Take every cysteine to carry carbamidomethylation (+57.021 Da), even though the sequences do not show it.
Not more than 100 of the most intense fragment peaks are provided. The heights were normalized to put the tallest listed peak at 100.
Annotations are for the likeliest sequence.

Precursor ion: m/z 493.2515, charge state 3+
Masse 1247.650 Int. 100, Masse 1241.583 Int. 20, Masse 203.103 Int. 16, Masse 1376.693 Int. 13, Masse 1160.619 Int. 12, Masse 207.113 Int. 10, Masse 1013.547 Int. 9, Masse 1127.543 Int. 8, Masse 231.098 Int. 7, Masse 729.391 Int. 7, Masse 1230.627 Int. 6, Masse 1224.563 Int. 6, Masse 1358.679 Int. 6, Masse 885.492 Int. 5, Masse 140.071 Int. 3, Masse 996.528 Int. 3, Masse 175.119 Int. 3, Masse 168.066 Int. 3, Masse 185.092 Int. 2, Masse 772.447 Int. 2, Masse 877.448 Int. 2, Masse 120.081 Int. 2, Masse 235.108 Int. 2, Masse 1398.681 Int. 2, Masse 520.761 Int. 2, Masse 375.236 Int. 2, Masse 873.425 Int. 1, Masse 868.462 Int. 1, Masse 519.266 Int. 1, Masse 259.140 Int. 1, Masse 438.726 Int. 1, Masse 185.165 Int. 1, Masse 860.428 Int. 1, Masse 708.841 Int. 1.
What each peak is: 175.119 (y(1)), 375.236 (y(3)), 729.391 (y(6)), 885.492 (y(7)), 1013.547 (y(8)), 1160.619 (y(9)), 1247.650 (y(10)), 1376.693 (y(11)), 231.098 (b(2)), 259.140 (y(2)-NH3), 868.462 (y(7)-NH3), 996.528 (y(8)-NH3), 1230.627 (y(10)-NH3), 1358.679 (y(11)-H2O), 203.103 (a(2)), 207.113 (internal SF-CO), 235.108 (internal SF), 519.266 (internal SFQR), 120.081 (immonium F)
Interpretation: TESFQRPQEVTR
Confidence: 99%
Elemental formula: C62H100N20O22 | Monoisotopic mass: 1476.7321 Da | Precursor mass error: +0.4 ppm | Share of listed intensity explained: 78% | Bonds covered: 8 of 11 | Protein match: Protein shuttle craft (LOC113492111, A0A7E5VAD5) | Observed mass: 1476.733 Da | Order not shown by the fragments: P7-E9, V10-T11

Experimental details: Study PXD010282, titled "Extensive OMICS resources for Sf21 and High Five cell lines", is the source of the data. Species listed for the study: Spodoptera frugiperda and Trichoplusia ni. Conditions of this sample: strain: High Five; material: cells; extract: tryptic peptides, high pH reversed-phase prefractionated; method: MaxQuant Andromeda peak list, HCD FTMS. Protein digestion was performed with trypsin. Where isotope peaks gave a fragment's charge, it was converted to its singly charged m/z.